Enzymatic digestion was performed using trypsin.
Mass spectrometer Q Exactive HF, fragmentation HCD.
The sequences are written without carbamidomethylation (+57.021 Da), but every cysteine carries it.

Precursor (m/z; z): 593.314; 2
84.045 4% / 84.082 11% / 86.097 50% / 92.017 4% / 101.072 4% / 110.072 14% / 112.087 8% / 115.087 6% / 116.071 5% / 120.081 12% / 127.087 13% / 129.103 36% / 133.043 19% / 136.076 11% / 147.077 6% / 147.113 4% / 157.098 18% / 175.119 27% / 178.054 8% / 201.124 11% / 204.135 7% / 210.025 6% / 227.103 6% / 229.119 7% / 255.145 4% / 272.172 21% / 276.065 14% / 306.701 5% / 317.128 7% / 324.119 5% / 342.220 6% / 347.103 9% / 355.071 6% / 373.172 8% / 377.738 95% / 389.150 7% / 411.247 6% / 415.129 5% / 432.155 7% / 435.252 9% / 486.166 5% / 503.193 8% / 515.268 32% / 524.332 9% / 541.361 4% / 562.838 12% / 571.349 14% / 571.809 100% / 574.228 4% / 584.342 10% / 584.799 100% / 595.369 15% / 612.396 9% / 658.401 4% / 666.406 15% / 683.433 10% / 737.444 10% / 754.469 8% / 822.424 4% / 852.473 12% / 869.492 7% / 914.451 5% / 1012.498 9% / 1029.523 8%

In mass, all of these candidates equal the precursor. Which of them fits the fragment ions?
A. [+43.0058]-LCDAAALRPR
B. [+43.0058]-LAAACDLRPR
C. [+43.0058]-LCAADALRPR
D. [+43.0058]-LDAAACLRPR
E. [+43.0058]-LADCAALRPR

Result: A, [+43.0058]-LCDAAALRPR. In terms of matched b and y ions, the counts are 19 for A, 7 for B, 13 for C, 7 for D and 13 for E.

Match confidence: good, 85%
Fragment matches: 175.119 = y1 | 272.172 = y2 | 541.361 = y4 | 612.396 = y5 | 306.701 = y5++ | 683.433 = y6 | 342.220 = y6++ | 754.469 = y7 | 377.738 = y7++ | 869.492 = y8 | 435.252 = y8++ | 1029.523 = y9 | 515.268 = y9++ | 157.098 = b1 | 317.128 = b2 | 432.155 = b3 | 503.193 = b4 | 574.228 = b5 | 914.451 = b8 | 255.145 = y2-NH3 | 411.247 = y3-NH3 | 524.332 = y4-NH3 | 595.369 = y5-NH3 | 666.406 = y6-NH3 | 737.444 = y7-NH3 | 852.473 = y8-NH3 | 1012.498 = y9-NH3 | 129.103 = a1 | 584.799 = prec-NH3++ | 276.065 = internal CD | 347.103 = internal CDA | 86.097 = immonium L/I | 112.087 = immonium R-NH3 | 133.043 = immonium C(cam)